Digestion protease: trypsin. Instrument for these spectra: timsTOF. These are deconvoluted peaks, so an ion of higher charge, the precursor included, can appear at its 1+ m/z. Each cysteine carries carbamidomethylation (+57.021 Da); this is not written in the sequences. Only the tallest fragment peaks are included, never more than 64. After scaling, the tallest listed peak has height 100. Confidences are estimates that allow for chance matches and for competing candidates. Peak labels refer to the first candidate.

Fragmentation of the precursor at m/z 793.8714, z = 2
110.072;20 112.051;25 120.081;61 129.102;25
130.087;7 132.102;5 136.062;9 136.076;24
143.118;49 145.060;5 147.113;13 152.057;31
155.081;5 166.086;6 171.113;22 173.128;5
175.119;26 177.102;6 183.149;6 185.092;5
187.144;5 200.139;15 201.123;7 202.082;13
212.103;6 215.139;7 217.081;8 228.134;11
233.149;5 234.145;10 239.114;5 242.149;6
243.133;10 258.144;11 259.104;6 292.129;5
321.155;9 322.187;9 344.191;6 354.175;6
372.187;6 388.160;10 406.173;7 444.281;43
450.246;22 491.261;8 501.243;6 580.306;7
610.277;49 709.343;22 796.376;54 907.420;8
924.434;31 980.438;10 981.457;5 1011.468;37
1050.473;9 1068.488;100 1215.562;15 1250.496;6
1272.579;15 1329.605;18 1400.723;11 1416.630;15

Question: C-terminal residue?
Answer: R = arginine.

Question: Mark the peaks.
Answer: y1 +R (175.119), y2 +F (322.187), y4 +GA (450.246), y5 +C (610.277), y6 +V (709.343), y7 +S (796.376), y8 +Q (924.434), y9 +S (1011.468), y10 +G (1068.488), y11 +F (1215.562), y12 +G (1272.579), y13 +G (1329.605), y14 +S (1416.630), b2 +GL (171.113), b3 +S (258.144), b5 +GG (372.187), y10-H2O (1050.473), b5-H2O (354.175), b6-H2O (501.243), a2 (143.118), a5 (344.191), SG internal (145.060), LS-CO internal (173.128), LS internal (201.123), SGG internal (202.082), FGS internal (292.129), imm F (120.081)

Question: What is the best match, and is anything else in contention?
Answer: GLSGGFGSQSVCGAFR
P(correct): 99%
Next best: none close

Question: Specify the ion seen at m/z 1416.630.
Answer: Peak at m/z 1416.630, assigned y14: the last 14 residues (SGGFGSQSVCGAFR), charge 1+.

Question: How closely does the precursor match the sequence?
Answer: The calculated m/z is 793.8726, so the error is -1.6 ppm.

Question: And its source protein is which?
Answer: Keratin, type II cuticular Hb1 (Krt81, Q9ERE2), residues 40 to 55 (shared; other genes: 2).